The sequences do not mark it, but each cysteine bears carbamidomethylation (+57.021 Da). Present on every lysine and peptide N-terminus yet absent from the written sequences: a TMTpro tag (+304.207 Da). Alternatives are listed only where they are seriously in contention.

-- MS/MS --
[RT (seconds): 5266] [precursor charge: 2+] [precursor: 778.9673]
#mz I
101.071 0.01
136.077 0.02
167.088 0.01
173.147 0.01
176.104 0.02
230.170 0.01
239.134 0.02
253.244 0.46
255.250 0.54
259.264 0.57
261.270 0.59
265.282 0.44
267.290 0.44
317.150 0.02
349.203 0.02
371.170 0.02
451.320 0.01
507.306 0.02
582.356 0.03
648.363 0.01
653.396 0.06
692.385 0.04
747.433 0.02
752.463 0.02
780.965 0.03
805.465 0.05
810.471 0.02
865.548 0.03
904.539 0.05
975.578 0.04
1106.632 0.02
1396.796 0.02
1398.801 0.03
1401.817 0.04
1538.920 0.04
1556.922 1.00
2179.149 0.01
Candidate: TTGQIVAMK (90%)
PTMs: only the fixed ones; Formula: C56[13C]14H123N13[15N]4O19S; Theoretical neutral mass: 1555.9253 Da; Matched intensity: 29%; Backbone bonds with an ion: 6 of 8; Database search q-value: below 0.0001; Protein match: Cell division control protein 2-like (Cdk1, G3HVL1); Location: 25-33; Observed mass: 1555.920 Da; Residues the ladder does not order: T1-T2, G3-Q4
What each peak is:
451.32  y1+
582.36  y2+
653.40  y3+
752.46  y4+
865.55  y5+
507.31  b2+
692.39  b4+
805.47  b5+
904.54  b6+
975.58  b7+
1106.63  b8+
1556.92  parent+
101.07  immonium Q

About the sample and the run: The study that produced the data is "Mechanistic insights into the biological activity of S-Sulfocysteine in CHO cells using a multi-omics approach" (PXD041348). Sample from Cricetulus griseus. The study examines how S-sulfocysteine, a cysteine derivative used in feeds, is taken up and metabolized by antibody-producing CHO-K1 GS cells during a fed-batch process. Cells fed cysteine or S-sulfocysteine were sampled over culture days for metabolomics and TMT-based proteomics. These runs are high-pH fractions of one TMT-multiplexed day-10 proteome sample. Experimental condition: run type: fraction series; strain: CHO-K1 GS; material: cells; extract: tryptic peptides, high pH reversed-phase fraction; fraction: fraction 4. Enzyme: trypsin. Tandem mass spectra were obtained on timsTOF Pro.